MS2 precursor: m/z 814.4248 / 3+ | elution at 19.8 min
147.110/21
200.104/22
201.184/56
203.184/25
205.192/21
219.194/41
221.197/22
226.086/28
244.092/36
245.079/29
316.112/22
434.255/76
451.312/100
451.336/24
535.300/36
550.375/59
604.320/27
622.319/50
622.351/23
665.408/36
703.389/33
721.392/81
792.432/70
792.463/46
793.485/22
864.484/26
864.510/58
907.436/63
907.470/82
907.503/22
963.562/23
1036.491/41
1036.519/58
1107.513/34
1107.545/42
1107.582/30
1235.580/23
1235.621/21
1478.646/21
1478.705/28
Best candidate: [iTRAQ8plex]-ETSVADEAQNEVAQDVK[iTRAQ8plex]
How sure: 0.99
Modified residues: an iTRAQ 8-plex tag on the N-terminus and an iTRAQ 8-plex tag on K17; Chemical formula: C88[13C]14H169N27[15N]2O39; Calculated mass: 2440.2543 Da; Precursor mass error: -0.7 ppm; Backbone bonds with an ion: 13 of 16; Residues the ladder does not order: S3-V4, N10-E11, D15-V16
What each peak is:
y1 +K[iTRAQ8plex]	451.312
y3 +DV	665.408
y4 +Q	793.485
y5 +A	864.510
y6 +V	963.562
y10++	703.389
b1 +[iTRAQ8plex]-E	434.255
b2 +T	535.300
b4 +SV	721.392
b5 +A	792.432
b6 +D	907.470
b7 +E	1036.519
b8 +A	1107.545
b9 +Q	1235.621
b11 +NE	1478.705
b3-H2O	604.320
internal AQ	200.104
internal NE	244.092
internal ADE	316.112

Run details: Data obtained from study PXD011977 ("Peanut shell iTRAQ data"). The origin of the sample is Arachis hypogaea. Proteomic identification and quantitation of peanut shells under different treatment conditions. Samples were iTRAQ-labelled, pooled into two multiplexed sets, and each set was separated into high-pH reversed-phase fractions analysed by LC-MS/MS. Experimental condition: run type: fraction series; material: shell; extract: high-pH reversed-phase peptide fraction; itraq channels: mixed treatment conditions. Proteolytic enzyme: trypsin. Spectrometer: TripleTOF 5600.